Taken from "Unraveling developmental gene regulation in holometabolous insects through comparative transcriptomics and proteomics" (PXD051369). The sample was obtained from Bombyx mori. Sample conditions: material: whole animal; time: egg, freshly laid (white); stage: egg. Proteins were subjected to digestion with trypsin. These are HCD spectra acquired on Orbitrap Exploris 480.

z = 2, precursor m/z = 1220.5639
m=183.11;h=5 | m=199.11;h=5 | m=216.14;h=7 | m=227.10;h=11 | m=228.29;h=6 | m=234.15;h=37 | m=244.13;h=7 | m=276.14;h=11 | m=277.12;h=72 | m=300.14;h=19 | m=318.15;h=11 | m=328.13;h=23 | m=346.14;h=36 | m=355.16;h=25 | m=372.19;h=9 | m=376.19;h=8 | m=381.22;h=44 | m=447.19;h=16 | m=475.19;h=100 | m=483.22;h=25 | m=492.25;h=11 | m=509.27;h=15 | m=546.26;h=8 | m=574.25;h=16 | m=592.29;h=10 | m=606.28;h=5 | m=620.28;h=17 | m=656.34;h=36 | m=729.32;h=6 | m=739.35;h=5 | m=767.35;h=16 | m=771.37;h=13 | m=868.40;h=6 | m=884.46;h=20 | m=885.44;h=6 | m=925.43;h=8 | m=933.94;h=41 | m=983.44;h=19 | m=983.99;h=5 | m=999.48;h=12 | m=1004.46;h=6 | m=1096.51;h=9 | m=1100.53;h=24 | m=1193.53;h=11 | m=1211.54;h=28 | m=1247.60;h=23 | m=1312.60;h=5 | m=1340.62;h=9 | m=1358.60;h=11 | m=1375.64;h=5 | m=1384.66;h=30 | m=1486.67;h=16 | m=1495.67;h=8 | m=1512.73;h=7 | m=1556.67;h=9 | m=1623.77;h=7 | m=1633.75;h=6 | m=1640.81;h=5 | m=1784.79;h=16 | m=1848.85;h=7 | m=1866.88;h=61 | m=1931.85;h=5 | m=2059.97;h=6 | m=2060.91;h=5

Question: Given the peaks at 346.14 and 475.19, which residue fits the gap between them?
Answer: The difference is 129.05, which corresponds to glutamate (E), residue mass 129.04.

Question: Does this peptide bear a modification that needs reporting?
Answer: Yes. On the peptide: cyclisation to pyroglutamate on the N-terminus.

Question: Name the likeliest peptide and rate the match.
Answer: (pyro)-QSFEVPEQQHFTDLDFQFSK
Estimated probability: 0.99

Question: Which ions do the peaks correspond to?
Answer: 199.11 (int PE-CO) | 216.14 (y2-H2O) | 227.10 (int PE) | 234.15 (y2) | 276.14 (int FQ) | 277.12 (int FE) | 318.15 (a3) | 328.13 (b3-H2O) | 346.14 (b3) | 355.16 (int PEQ) | 376.19 (int FEV) | 381.22 (y3) | 447.19 (a4) | 475.19 (b4) | 483.22 (int PEQQ) | 492.25 (y4-NH3) | 509.27 (y4) | 546.26 (a5) | 574.25 (b5) | 620.28 (int PEQQH) | 656.34 (y5) | 767.35 (int PEQQHF) | 771.37 (y6) | 884.46 (y7) | 925.43 (y15-NH3^2) | 933.94 (y15^2) | 999.48 (y8) | 1100.53 (y9) | 1193.53 (b10) | 1247.60 (y10) | 1384.66 (y11) | 1512.73 (y12) | 1556.67 (b13) | 1623.77 (y13-NH3) | 1784.79 (b15) | 1848.85 (y15-H2O) | 1866.88 (y15) | 1931.85 (b16)

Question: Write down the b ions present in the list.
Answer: b3, b4, b5, b10, b13, b15 and b16.

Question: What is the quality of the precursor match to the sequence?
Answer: We calculate m/z 1220.5582, so the error is +4.6 ppm.

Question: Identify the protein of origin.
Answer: Egg-specific protein (693022, Q17219), residues 522 to 541.